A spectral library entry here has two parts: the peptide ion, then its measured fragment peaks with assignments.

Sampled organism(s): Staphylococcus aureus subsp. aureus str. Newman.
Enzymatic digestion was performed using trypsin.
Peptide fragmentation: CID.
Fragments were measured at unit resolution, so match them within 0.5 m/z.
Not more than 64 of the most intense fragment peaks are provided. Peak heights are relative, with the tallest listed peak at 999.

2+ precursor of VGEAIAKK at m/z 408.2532
129.09 97 a(2) or y(1)-H2O
130.08 54
147.06 111 y(1)
157.03 189 b(2)
186.96 75
200.12 60
201.03 49
257.24 25 y(2)-H2O
258.09 132 a(3)
275.12 81 y(2)
286.09 213 b(3)
313.29 24
321.22 361
328.19 53 y(3)-H2O
329.20 36
330.17 150 y(6)++
330.88 25
339.07 24 b(4)-H2O
345.16 32
346.26 339 y(3)
357.14 195 b(4)
358.71 766 y(7)++
362.32 23
365.29 23
367.04 31
371.12 59
375.79 38
377.06 24
378.27 25
380.41 33
381.26 22
385.53 52
390.37 146
391.55 53
392.64 31
393.44 35
394.71 23
396.32 34
398.61 112
399.35 433 precursor-H2O++
401.93 32
425.31 49
441.37 45
442.28 159 y(4)-NH3 or a(5)
452.44 42
459.37 430 y(4)
466.47 29
470.25 107 b(5)
483.48 27
501.87 80
512.37 56 y(5)-H2O
513.35 80 y(5)-NH3 or a(6)
523.29 44 b(6)-H2O
530.38 711 y(5)
534.50 23
541.29 150 b(6)
545.43 208
641.44 45
659.48 603 y(6)
669.46 128 b(7)
687.49 139
698.38 93 y(7)-H2O
716.50 999 y(7)
717.53 34 y(7) 13C
Confidence in the match: very strong

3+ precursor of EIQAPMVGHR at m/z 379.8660
137.15 37
155.12 43
193.13 58
195.31 35
197.09 97
199.04 46
207.19 32
221.22 35
225.20 85 b(2)-H2O
237.12 55
249.01 58
251.13 99
267.15 184
281.28 48
292.23 95
293.20 66
299.19 256
300.02 38
316.92 57
321.36 32
322.56 32
334.07 30
335.19 47
341.33 46
344.19 66
345.08 37
348.71 999 y(6)++
351.58 47
352.50 83
353.21 475 b(3)-H2O
354.54 30
357.68 160
358.69 36
361.22 48
362.24 127
363.16 46
364.89 42
368.18 530
369.29 99
370.57 118
371.34 222 b(3)
373.88 128
384.23 370 y(7)++
399.01 30
417.21 61
423.35 110
424.32 178 b(4)-H2O
439.63 352
440.38 193
448.24 489 y(8)++
452.66 121
463.15 42
468.39 99 y(4)
469.40 37 y(4) 13C
471.67 111
472.82 101
490.33 40
496.35 31
512.50 41
523.34 47
533.58 50
599.53 62 y(5)
646.55 36
696.62 35
Confidence in the match: very strong

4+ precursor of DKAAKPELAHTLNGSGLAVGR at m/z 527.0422
232.10 55 y(2)
249.14 70
267.00 140
331.18 238 y(3)
382.38 87
388.41 77
396.24 69
402.22 575 y(4)
403.22 90 y(4) 13C
410.91 63
414.14 60
416.63 76
419.96 104
426.04 87
428.25 71
464.17 135
467.97 66
483.18 90
493.97 106
497.08 86
498.28 132 y(5)-NH3
500.31 127
502.67 56
504.60 70
506.01 219
509.39 380
510.41 57
512.27 107 b(15)+++
513.40 147
514.41 108
515.36 98 y(5)
517.76 209
518.45 532
541.36 100
553.65 55
559.57 151
562.77 53
568.72 91
572.47 226 y(6)
573.44 78 y(6) 13C
582.06 97 b(11)++
586.76 64
592.33 111
613.28 72
615.47 58
621.46 265
638.58 98 b(12)++
640.48 151
646.60 77
711.37 81
712.50 55
716.58 65
758.70 77
767.66 88 b(15)++
778.63 72
787.45 999
796.13 805 b(16)++
796.97 136
825.45 90 a(8)
830.47 137 y(9)
843.74 80
852.71 257 b(17)++
888.40 79
916.58 207
Confidence in the match: very strong